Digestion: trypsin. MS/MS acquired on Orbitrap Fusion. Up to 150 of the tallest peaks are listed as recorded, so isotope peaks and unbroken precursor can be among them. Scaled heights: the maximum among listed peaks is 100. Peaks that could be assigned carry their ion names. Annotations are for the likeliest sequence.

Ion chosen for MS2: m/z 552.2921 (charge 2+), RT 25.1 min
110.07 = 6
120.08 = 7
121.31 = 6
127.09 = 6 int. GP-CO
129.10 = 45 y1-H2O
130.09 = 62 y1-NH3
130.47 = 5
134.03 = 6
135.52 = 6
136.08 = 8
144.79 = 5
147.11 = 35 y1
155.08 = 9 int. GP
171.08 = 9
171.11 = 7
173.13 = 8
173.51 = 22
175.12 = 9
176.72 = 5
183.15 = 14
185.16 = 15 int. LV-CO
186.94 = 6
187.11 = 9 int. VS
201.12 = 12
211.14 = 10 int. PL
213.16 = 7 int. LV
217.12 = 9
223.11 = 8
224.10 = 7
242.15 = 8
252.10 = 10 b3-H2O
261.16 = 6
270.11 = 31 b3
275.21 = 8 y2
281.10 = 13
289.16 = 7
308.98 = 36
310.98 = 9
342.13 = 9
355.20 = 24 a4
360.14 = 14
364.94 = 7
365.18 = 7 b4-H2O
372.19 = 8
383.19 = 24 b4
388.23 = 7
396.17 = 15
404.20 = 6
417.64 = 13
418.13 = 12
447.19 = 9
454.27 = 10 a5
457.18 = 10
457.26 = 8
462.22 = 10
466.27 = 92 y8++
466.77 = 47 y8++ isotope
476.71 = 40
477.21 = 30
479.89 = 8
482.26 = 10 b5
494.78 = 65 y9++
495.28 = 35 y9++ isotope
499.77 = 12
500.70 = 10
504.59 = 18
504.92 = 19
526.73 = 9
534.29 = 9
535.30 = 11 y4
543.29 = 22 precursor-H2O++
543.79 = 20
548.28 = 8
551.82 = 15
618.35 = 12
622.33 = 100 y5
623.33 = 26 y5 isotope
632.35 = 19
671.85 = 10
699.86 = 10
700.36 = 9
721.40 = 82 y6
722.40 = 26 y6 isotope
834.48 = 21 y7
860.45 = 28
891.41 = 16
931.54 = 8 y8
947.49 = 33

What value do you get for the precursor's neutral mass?
A neutral mass of 1102.570 Da follows from (m/z − 1.00728) × 2.

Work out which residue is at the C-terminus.
That is lysine (K).

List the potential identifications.
N[+0.9840]GPLVSC[+58.0055]VKK (high, 99%)

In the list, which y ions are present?
y1, y2, y4, y5, y6, y7, y8 and y9.

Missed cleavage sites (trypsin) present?
Uncut after K9; total 1.

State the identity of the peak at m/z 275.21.
mz=275.21; ion=y2; description=the last 2 residues (KK), charge 1+